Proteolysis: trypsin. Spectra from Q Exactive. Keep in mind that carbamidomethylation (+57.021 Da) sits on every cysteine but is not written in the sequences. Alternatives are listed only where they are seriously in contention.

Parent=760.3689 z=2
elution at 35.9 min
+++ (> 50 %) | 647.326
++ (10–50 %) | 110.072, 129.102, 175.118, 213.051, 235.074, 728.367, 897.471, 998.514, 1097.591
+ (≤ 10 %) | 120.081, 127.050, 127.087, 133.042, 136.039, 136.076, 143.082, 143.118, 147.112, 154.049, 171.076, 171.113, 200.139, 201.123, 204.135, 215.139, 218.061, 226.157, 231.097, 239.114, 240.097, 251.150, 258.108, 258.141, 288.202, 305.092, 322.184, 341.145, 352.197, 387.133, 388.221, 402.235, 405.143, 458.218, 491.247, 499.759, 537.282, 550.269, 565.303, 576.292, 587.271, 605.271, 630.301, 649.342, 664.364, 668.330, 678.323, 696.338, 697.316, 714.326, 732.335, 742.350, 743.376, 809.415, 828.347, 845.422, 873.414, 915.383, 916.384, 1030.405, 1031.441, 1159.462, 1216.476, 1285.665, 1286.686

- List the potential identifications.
  #1 SM[Oxidation]STVTHLPGGNFR	secure, 99%

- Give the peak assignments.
  m/z 110.072: immonium H
m/z 120.081: immonium F
m/z 171.076: b2-CH4SO
m/z 175.118: y1
m/z 201.123: TV internal
m/z 235.074: b2
m/z 239.114: TH internal
m/z 251.150: HL internal
m/z 258.108: b3-CH4SO
m/z 322.184: y2
m/z 352.197: THL internal
m/z 405.143: b4-H2O
m/z 491.247: y9-NH3(2+)
m/z 499.759: y9(2+)
m/z 550.269: y5
m/z 630.301: y6-NH3
m/z 647.326: y6
m/z 728.367: prec-CH4SO(2+)
m/z 743.376: y7-NH3
m/z 809.415: b8-CH4SO
m/z 845.422: a8
m/z 873.414: b8
m/z 897.471: y8
m/z 998.514: y9
m/z 1097.591: y10
m/z 1285.665: y12
Further peaks fit a co-eluting peptide: CGSGEDSMCFNTR/2 at m/z 760.78, with b2 218.061, b3 305.092, y4 537.282, y6 828.347, y7 915.383, y8 1030.405, y10 1216.476